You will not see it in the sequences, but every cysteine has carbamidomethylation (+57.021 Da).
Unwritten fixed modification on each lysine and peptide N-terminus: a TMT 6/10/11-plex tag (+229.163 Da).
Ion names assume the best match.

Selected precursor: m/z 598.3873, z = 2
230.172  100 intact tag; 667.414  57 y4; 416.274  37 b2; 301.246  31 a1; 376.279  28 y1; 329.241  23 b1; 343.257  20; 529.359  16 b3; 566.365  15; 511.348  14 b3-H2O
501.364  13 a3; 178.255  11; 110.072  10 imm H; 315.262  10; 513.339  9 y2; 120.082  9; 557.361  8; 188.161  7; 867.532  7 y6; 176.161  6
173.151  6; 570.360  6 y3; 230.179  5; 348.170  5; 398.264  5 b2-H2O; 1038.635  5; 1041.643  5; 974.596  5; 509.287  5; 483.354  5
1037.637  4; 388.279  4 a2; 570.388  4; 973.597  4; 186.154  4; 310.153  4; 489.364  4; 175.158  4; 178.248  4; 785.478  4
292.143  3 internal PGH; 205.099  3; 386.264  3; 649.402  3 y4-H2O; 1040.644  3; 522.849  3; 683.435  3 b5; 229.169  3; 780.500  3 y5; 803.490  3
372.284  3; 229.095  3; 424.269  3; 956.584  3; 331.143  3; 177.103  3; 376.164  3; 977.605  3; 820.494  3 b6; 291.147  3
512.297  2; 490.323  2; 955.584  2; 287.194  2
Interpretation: VSIPGHK
Est. probability: 0.99
Mods: only the fixed ones; Explained intensity: 64%; Backbone bonds with an ion: 6 of 6; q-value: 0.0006; Protein: Cell envelope-related transcriptional attenuator (Dhaf_4100, B8FTL7); Precursor neutral mass: 1194.760 Da; Order taken from the database: none

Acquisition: Sample from Desulfitobacterium hafniense DCB-2. Experimental condition: strain: DCB-2; material: cells; extract: OFF-Gel peptide fraction; fraction: 12. For digestion, trypsin was used. Acquisition details: instrument Orbitrap Fusion Lumos, fragmentation HCD.